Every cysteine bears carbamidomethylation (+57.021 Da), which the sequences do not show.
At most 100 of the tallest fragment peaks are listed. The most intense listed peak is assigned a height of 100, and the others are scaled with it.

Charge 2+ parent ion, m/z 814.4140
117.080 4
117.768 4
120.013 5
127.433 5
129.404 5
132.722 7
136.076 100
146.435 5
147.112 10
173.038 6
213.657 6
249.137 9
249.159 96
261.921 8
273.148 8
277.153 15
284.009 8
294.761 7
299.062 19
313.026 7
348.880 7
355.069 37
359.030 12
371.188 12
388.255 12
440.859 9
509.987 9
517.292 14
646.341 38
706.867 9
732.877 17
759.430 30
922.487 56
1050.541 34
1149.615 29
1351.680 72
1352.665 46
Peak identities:
* 147.11 = y1 +K
* 388.26 = y3 +LQ
* 517.29 = y4 +E
* 646.34 = y5 +E
* 759.43 = y6 +I
* 922.49 = y7 +Y
* 1050.54 = y8 +Q
* 1149.62 = y9 +V
* 1351.68 = y11 +N(deam)S
* 732.88 = y12(2+) +L
* 277.15 = b2 +YL
* 249.16 = a2
* 136.08 = immonium Y
Likeliest peptide: YLN(deam)SVQYIEELQK (prob. 0.99)
Theoretical neutral mass: 1626.8141 Da | Error: -0.4 ppm | Intensity explained: 67% | Protein match: Ras-specific guanine nucleotide-releasing factor RalGPS2 (RALGPS2, Q86X27) | Taxon: Homo sapiens | Precursor neutral mass: 1626.813 Da

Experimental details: The specimen is from Homo sapiens. Proteins were subjected to digestion with trypsin. Fragmentation type: HCD.